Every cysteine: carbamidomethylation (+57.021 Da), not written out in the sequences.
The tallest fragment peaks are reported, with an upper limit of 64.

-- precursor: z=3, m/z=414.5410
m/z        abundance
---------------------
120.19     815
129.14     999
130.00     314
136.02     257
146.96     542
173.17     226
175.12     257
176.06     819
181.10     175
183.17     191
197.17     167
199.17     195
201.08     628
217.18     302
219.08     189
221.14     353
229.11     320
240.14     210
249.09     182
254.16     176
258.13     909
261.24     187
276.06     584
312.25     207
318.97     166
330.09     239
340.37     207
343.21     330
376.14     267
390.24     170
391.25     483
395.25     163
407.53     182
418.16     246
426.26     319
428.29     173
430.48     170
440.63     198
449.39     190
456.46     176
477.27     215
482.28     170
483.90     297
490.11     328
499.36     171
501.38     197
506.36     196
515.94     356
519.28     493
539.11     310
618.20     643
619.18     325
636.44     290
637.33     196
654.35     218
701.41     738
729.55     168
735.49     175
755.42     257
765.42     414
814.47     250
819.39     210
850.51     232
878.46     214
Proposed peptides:
- FTDLM(+15.99)VKDEK (prob. 99%)
Mods: oxidation on M5
Formula: C54H88N12O19S
Monoisotopic mass: 1240.6009 Da
Error: +0.2 ppm
Intensity explained: 34%
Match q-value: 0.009
Observed mass: 1240.601 Da
Assigned peaks: 120.19 [imm(F)], 129.14 [y1-H2O], 146.96 [y1], 221.14 [a2], 249.09 [b2], 276.06 [y2], 391.25 [y3], 426.26 [b7(2+)], 477.27 [b4], 483.90 [b8(2+)], 519.28 [y4], 618.20 [y5], 619.18 [y5+i], 765.42 [y6], 878.46 [y7]

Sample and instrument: The biological source of the sample is Arabidopsis thaliana. Anti-GFP immunoprecipitation of MAKR5-GFP, SDS-PAGE, in-gel trypsin digestion (5 lane slices for shotgun, or MAKR5 band for phospho analysis); nano-LC C18 on an Orbitrap Fusion, DDA top speed, HCD, ion-trap MS2. Conditions of this sample: treatment: CLE45 peptide; material: roots; dose: 20 nM; time: 3 h treatment; extract: anti-GFP immunoprecipitate, gel lane 15-250 kDa. enzyme=trypsin. Note that the instrument was Orbitrap Fusion. MS2 resolution: low (0.5 m/z tolerance).